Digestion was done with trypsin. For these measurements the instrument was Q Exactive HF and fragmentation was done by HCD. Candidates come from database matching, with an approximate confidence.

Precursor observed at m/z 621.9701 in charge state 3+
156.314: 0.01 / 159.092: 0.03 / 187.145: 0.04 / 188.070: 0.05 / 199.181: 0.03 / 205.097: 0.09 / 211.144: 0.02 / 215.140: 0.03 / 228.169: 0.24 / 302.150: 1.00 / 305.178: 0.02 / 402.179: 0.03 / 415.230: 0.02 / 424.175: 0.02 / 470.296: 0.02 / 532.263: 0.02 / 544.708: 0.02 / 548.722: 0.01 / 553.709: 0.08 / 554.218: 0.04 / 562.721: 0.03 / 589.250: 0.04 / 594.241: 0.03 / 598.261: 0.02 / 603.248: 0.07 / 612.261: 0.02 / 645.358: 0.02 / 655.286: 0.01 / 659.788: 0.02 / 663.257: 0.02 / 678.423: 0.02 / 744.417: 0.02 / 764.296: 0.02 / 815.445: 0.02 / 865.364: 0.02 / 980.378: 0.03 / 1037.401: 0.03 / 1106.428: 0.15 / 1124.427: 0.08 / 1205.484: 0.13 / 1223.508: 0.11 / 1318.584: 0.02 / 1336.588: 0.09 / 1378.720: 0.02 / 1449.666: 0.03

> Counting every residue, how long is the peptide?
Length: 16 residues.

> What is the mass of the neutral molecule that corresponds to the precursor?
From (m/z − 1.00728) × 3 we get 1862.888 Da.

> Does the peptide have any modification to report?
Yes; carbamidomethylation on C5.

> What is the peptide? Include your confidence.
TYHTC(cam)TTDGSVLLIPW [99%]

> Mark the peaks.
- y2, 302.150
- b10-H2O, 1106.428
- b11-H2O, 1205.484
- b11, 1223.508
- y1, 205.097
- b12, 1336.588
- b10, 1124.427
- b10-H2O++, 553.709
- b11-H2O++, 603.248
- b10++, 562.721
- imm. W, 159.092
- b13, 1449.666
- b8, 980.378
- b9, 1037.401
- b3, 402.179
- b6, 764.296
- y3, 415.230
- b11++, 612.261
- b12-H2O, 1318.584
- b7, 865.364
- int. IP, 211.144
- b7-H2O++, 424.175
- b12-H2O++, 659.788
- b5, 663.257

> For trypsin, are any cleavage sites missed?
None present.